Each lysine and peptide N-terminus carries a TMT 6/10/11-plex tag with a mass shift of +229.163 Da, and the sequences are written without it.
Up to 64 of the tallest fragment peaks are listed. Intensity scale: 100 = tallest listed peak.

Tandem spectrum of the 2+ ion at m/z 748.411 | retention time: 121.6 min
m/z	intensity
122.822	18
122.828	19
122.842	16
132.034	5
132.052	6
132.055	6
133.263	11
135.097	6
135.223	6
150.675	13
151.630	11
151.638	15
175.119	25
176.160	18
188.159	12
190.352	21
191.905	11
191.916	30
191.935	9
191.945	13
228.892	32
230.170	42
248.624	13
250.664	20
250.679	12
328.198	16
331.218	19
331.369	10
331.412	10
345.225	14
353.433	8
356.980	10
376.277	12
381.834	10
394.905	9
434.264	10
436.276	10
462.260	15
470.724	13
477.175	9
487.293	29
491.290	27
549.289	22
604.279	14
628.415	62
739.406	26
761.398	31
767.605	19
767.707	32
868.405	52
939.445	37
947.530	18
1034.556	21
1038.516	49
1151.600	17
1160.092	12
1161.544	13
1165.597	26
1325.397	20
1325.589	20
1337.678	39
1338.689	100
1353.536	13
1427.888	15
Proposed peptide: TMSGFDAVIIGR, secure, 99%
PTMs: only the fixed ones | Theoretical neutral mass: 1494.8067 Da | Share of listed intensity explained: 37% | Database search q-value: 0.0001 | Source protein: Exodeoxyribonuclease 7 large subunit (xseA, A0AAP8LWR8) | Location: 192-203 | Organism: Lacticaseibacillus rhamnosus | Measured neutral mass: 1494.807 Da | Stretches of unproven order: G4-D6, I10-G11
Fragment annotation: 628.415 is y6+ | 868.405 is b6+ | 1038.516 is b8+ | 230.170 is tag ion | 939.445 is b7+ | 739.406 is precursor-H2O++ | 1165.597 is y11+ | 175.119 is y1+ | 549.289 is b3+ | 1034.556 is y10+ | 331.218 is b1+ | 947.530 is y9+ | 1151.600 is b9+ | 328.198 is y3-NH3+ | 462.260 is b2+ | 345.225 is y3+ | 434.264 is a2+

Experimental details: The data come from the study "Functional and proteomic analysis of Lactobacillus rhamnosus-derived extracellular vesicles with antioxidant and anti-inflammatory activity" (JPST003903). Source species: Lacticaseibacillus rhamnosus. Sample conditions: strain: BS-Pro-8 (KCTC 15876BP); material: bacterial vesicles (extracellular vesicles and cell-derived vesicles, pooled); method: TMT 6-plex, nano-LC C18, Orbitrap Exploris 480; tmt channels: extracellular vesicles and cell-derived vesicles. Digestion of the proteins employed trypsin. Fragment ions were generated by HCD.